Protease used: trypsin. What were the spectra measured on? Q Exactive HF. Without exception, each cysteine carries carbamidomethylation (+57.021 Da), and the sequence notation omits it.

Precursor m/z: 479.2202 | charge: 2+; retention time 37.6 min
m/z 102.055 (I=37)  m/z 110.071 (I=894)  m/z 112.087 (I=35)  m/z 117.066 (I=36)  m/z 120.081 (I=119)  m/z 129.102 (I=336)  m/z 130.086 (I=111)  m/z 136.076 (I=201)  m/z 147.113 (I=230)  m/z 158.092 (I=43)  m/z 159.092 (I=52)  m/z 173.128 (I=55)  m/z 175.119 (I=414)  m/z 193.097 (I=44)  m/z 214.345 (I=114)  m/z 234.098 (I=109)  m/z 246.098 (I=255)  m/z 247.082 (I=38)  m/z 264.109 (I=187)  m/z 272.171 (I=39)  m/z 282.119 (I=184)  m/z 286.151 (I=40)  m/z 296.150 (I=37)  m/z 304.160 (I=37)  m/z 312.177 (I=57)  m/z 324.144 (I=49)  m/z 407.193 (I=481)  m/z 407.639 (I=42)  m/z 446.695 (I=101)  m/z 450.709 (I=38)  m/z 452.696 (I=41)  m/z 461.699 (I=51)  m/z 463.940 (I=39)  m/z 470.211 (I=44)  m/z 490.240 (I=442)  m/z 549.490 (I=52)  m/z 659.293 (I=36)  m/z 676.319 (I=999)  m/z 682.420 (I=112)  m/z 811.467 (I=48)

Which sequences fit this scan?
GSHWWER
Estimated probability: 99%

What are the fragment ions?
175.119 (y1+), 304.160 (y2+), 490.240 (y3+), 676.319 (y4+), 407.193 (y5++), 450.709 (y6++), 282.119 (b3+), 158.092 (y1-NH3+), 286.151 (y2-H2O+), 659.293 (y4-NH3+), 264.109 (b3-H2O+), 117.066 (a2+), 470.211 (p-H2O++), 296.150 (int(HW-CO)), 324.144 (int(HW)), 102.055 (Imm-E), 110.071 (Imm-H), 112.087 (Imm-R-NH3), 159.092 (Imm-W)

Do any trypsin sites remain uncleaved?
Zero missed sites.

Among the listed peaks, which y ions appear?
y1, y2, y3, y4, y5 and y6.